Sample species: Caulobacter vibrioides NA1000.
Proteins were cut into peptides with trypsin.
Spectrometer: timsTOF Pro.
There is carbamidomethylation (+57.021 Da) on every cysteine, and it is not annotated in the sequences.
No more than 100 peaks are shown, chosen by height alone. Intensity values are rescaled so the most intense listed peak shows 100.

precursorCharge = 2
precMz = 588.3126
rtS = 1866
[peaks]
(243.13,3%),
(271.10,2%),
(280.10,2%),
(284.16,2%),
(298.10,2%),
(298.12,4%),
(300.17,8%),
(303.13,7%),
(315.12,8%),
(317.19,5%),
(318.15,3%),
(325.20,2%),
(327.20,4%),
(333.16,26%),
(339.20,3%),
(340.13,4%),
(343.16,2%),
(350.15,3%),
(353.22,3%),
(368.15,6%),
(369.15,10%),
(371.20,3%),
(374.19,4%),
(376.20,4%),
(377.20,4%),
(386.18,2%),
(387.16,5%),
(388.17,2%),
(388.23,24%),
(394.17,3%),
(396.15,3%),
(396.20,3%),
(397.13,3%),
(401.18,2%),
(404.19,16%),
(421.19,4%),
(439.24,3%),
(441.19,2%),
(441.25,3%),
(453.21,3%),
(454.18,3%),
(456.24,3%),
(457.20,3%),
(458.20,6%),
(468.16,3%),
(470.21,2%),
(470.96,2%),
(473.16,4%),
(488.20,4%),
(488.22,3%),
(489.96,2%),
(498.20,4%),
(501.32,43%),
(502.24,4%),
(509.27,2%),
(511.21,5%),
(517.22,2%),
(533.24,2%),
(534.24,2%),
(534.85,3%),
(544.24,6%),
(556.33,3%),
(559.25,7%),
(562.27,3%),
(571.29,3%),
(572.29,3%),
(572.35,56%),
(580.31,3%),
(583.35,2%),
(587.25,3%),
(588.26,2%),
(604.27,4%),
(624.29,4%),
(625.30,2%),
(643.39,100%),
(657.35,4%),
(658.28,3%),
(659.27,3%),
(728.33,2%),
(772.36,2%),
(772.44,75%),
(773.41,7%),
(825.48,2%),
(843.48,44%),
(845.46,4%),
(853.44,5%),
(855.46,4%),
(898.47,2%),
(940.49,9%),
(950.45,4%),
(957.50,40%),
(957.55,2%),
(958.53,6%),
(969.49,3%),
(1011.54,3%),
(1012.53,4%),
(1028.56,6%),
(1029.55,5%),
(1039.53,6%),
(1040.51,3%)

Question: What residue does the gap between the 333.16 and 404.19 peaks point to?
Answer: The residue mass of alanine (A) is 71.04, which matches the gap of 71.03.

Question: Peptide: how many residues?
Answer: Residues: 12.

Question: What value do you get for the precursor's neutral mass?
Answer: It is 1174.611 Da, since (m/z − 1.00728) × 2 gives that value.

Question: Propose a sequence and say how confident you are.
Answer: FANAEAALAAAR
Match probability: 0.99

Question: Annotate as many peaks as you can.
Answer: 643.39 y7, 772.44 y8, 572.35 y6, 843.48 y9, 501.32 y5, 957.50 y10, 333.16 b3, 388.23 y4, 404.19 b4, 940.49 y10-NH3, 300.17 y3-NH3, 1028.56 y11, 317.19 y3, 387.16 b4-NH3, 604.27 b6, 376.20 a4, 327.20 internal-AALA, 658.28 b7-NH3, 371.20 y4-NH3, 1011.54 y11-NH3, 386.18 b4-H2O, 533.24 b5, 343.16 internal-AEAA

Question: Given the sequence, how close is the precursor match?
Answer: The m/z calculates to 588.3120, so the error is +1.0 ppm.